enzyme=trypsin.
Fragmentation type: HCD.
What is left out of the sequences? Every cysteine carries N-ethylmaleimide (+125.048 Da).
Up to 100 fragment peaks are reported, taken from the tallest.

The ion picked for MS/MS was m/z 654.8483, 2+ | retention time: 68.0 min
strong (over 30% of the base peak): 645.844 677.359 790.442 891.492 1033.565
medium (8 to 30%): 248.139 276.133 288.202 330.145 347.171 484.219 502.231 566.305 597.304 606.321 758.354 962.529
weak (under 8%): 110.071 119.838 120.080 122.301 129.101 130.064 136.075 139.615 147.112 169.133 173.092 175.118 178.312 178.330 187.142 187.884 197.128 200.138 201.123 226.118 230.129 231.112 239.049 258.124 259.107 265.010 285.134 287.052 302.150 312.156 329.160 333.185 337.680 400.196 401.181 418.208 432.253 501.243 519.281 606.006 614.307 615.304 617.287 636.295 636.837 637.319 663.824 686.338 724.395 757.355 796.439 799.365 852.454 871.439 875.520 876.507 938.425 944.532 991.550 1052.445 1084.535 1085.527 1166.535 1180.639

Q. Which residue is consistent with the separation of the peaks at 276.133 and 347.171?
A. Peak-to-peak difference 71.038; matches alanine (A), residue mass 71.037.

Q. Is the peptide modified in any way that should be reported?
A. No, there is none to report.

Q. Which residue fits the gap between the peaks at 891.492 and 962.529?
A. The gap equals 71.037 and corresponds to alanine (A), which has a residue mass of 71.037.

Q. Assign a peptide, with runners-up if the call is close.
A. QFAATIASSVSAR
Estimated probability: 0.99

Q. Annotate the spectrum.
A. 120.080 = immonium F, 173.092 = int AT, 175.118 = y1, 248.139 = a2, 258.124 = b2-H2O, 259.107 = b2-NH3, 276.133 = b2, 329.160 = b3-H2O, 330.145 = b3-NH3, 333.185 = y3, 347.171 = b3, 400.196 = b4-H2O, 401.181 = b4-NH3, 418.208 = b4, 432.253 = y4, 501.243 = b5-H2O, 502.231 = b5-NH3, 519.281 = y5, 606.321 = y6, 615.304 = b6-NH3, 645.844 = prec-H2O(2+), 677.359 = y7, 686.338 = b7-NH3, 790.442 = y8, 891.492 = y9, 944.532 = y10-H2O, 962.529 = y10, 1033.565 = y11, 1180.639 = y12

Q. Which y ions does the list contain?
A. y1, y3, y4, y5, y6, y7, y8, y9, y10, y11 and y12.